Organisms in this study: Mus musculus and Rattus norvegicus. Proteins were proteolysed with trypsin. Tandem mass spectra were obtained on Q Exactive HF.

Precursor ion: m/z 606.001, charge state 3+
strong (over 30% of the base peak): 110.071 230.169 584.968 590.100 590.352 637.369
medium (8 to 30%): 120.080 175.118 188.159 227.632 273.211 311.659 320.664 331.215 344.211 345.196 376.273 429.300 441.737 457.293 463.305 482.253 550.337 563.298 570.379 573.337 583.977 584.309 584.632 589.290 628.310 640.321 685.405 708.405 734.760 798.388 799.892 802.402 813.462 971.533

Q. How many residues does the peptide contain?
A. It contains 13 residues.

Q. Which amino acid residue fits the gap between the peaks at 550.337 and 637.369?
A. The peaks are 87.032 apart, matching serine (S) with residue mass 87.032.

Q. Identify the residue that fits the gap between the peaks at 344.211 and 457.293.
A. Here the gap is 113.082, a match for leucine or isoleucine (L/I) with its residue mass of 113.084.

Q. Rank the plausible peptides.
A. (+229.16)-NLLDQASHASSSK(+229.16)
Certainty: 0.99

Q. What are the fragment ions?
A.
* 110.071 = Imm-H
* 230.169 = whole tag
* 344.211 = b1
* 376.273 = y1
* 429.300 = a2
* 457.293 = b2
* 463.305 = y2
* 550.337 = y3
* 570.379 = b3
* 637.369 = y4
* 685.405 = b4
* 708.405 = y5
* 813.462 = b5
* 971.533 = b7

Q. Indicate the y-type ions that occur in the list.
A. y1, y2, y3, y4 and y5.

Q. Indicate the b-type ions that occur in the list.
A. b1, b2, b3, b4, b5 and b7.

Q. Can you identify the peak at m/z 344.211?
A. m/z 344.211 is labelled b1, which refers to the first residue (N), charge 1+.